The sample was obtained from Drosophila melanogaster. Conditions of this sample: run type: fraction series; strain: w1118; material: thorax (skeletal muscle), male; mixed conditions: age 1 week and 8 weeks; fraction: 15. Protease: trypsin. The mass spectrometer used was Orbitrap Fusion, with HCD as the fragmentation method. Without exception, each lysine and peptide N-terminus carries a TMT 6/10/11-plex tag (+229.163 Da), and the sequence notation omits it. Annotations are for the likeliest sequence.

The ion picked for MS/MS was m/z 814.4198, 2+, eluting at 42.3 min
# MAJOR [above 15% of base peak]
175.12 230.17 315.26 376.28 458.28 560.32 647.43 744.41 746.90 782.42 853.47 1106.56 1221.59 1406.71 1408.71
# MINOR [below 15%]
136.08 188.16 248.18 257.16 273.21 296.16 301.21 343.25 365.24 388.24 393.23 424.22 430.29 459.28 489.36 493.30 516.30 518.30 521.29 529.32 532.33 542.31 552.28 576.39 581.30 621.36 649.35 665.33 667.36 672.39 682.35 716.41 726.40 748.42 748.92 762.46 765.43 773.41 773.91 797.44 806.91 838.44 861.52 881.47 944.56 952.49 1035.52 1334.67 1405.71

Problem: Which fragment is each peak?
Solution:
136.08: immonium Y
175.12: y1
230.17: intact tag
257.16: y2-NH3
315.26: a1
343.25: b1
430.29: a2
458.28: b2
529.32: b3
581.30: y5
665.33: y6-NH3
682.35: y6
726.40: b5-CH4SO
782.42: precursor-CH4SO(2+)
838.44: y8
952.49: y9
1035.52: y10-CH4SO
1106.56: y11-CH4SO
1221.59: y12-CH4SO

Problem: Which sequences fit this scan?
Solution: IDAM(+15.99)NGVTGSYVR (confidence 0.99)
Probably mixed in: ASATPSHPPTQQM(+15.99)VDASIK/3 at m/z 814.10, with y1 376.28, b2 388.24, b3 459.28, y2 489.36, b4 560.32, y3 576.39, y4 647.43, b6 744.41, y5 762.46, y6 861.52, b7 881.47